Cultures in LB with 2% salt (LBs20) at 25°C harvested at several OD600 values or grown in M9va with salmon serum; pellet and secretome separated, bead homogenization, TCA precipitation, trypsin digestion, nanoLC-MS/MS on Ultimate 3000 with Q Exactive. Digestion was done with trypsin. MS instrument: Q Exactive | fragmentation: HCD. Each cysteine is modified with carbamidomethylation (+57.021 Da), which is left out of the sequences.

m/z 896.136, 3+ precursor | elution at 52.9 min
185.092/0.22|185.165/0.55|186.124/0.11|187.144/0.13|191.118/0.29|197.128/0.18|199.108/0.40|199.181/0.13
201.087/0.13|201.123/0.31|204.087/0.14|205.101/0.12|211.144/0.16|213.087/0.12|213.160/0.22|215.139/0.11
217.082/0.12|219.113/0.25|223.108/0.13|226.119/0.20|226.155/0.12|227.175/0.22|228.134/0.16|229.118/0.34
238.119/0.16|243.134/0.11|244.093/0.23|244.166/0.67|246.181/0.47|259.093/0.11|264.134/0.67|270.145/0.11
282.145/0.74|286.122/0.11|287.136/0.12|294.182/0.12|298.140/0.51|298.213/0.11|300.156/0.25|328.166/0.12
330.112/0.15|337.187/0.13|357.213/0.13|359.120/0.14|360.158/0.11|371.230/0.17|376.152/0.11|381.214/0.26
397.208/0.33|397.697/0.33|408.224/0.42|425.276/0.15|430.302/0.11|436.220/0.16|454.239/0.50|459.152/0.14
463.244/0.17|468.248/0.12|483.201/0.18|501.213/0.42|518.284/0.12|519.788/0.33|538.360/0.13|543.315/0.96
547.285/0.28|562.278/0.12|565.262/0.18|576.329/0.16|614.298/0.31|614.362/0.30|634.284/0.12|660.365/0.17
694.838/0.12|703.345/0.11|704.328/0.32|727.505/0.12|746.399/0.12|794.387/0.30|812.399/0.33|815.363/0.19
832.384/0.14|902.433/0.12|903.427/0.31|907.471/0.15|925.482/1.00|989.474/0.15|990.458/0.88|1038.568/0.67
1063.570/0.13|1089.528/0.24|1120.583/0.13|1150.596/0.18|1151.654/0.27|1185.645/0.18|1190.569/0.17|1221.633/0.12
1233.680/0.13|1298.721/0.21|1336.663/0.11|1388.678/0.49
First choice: IPGMSQPTILLFPTTVSAQ(deam)CPAEVK
Confidence: 98%
Mods: deamidation on Q19; Theoretical neutral mass: 2685.3758 Da; Cleavages seen: 15 of 24; Measured neutral mass: 2685.386 Da; Order not fixed by the main ion series: I1-P2, G3-Q6, P7-T8, P13-T14, P21-E23, V24-K25
Annotated peaks: 211.144 b2, 246.181 y2, 282.145 internal-PTT-H2O, 286.122 internal-PGM, 298.140 internal-PAE, 300.156 internal-PTT, 357.213 y3-H2O, 397.208 internal-PAEV, 425.276 internal-PTIL, 501.213 internal-PGMSQ, 538.360 internal-PTILL, 543.315 y5, 614.298 b6, 694.838 y13^2, 703.345 y6, 794.387 b8-H2O, 812.399 b8, 815.363 y7-NH3, 832.384 y7, 903.427 y8, 907.471 b9-H2O, 925.482 b9, 990.458 y9, 1038.568 b10, 1089.528 y10, 1151.654 b11, 1190.569 y11, 1298.721 b12, 1388.678 y13